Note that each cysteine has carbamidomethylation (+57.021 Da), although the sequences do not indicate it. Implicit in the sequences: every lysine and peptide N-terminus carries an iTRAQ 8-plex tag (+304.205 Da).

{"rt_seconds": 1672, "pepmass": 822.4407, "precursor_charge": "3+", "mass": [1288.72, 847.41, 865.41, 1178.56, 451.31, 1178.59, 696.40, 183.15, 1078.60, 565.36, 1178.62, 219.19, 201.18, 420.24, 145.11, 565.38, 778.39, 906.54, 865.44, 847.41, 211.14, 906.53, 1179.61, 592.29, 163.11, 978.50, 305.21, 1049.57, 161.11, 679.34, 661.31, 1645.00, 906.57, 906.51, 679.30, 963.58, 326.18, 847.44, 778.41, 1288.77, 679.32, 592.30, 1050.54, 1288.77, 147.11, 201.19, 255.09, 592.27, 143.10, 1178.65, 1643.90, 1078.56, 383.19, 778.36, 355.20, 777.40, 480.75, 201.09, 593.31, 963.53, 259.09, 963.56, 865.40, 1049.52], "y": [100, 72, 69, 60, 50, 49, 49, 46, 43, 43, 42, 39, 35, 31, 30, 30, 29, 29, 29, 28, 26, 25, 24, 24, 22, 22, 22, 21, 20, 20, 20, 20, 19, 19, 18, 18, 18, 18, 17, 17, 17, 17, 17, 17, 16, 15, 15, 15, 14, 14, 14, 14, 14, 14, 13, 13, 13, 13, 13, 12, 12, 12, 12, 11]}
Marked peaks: {"451.31": "y1+ +K", "565.36": "y2+ +N", "696.40": "y3+ +M", "906.54": "y5+ +PL", "963.56": "y6+ +G", "420.24": "b1+ +D", "592.29": "b3+ +GD", "679.32": "b4+ +S", "778.39": "b5+ +V", "865.41": "b6+ +S", "978.50": "b7+ +I", "1178.59": "b9+ +AE", "661.31": "b4-H2O+", "847.41": "b6-H2O+"}
Top candidate: DGDSVSIAEPLNGPLMNK
Reliability: 99%
Modifications: only the fixed ones
Calculated mass: 2464.3093 Da
Precursor mass error: -3.7 ppm
Explained intensity: 31%
Cleavages seen: 12 of 17
Precursor neutral mass: 2464.300 Da
Stretches of unproven order: G2-D3, A8-E9, P10-N12, P14-L15

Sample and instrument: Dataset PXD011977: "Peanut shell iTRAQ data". The sample is from Arachis hypogaea. Sample conditions: run type: fraction series; material: shell; extract: high-pH reversed-phase peptide fraction; itraq channels: mixed treatment conditions. Proteins were digested with trypsin. Recorded on TripleTOF 5600.